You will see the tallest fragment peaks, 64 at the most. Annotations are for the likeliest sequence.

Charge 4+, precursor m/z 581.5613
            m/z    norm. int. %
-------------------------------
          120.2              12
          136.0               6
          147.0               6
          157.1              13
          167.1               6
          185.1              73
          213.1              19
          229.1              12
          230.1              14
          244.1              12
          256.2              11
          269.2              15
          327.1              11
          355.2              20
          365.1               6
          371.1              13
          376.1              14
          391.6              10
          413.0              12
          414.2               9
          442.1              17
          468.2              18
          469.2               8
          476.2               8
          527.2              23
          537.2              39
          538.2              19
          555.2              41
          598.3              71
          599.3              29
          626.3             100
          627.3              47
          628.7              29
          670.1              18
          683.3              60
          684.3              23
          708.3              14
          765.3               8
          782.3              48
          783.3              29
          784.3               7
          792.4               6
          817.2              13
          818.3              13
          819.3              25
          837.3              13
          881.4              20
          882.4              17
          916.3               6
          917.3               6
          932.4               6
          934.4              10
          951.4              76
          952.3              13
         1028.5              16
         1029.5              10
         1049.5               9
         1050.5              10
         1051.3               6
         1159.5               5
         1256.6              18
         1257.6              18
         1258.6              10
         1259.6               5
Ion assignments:
  147.0 y1
  413.0 y3
  527.2 y4
  683.3 y6
  782.3 y7
  1028.5 y9
  1159.5 y10
  1256.6 y11
  628.7 y11++
  256.2 b2
  355.2 b3
  468.2 b4
  555.2 b5
  765.3 y7-NH3
  537.2 b5-H2O
  1049.5 b11-H2O
  1050.5 b11-NH3
  327.1 a3
  598.3 a6
  626.3 b6 or y5
  881.4 y8 or b9
  469.2 b4 isotope
  684.3 y6 isotope
  783.3 y7 isotope
  1029.5 y9 isotope
  1051.3 b11-NH3 isotope
First choice: RVVISAPSADAPMFVVGVNHEK
Match probability: 0.99
Modifications: none
Elemental formula: C103H167N29O30S
Calculated mass: 2322.2154 Da
Share of listed intensity explained: 51%
Backbone bonds with an ion: 12 of 21
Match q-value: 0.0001
Measured neutral mass: 2322.216 Da
Order taken from the database: R1-V2, A6-A11, F14-V15, G17-V18, H20-E21

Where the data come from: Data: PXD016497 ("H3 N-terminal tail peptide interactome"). The sample under study is from Xenopus laevis. Sample conditions: material: egg extract; extract: biotinylated H3.3 N-terminal tail peptide pull-down, streptavidin beads. Digestion of the proteins employed trypsin. Mass spectrometer: Orbitrap Fusion. Fragmentation method: HCD. The fragment scans are low resolution (about ±0.5 m/z).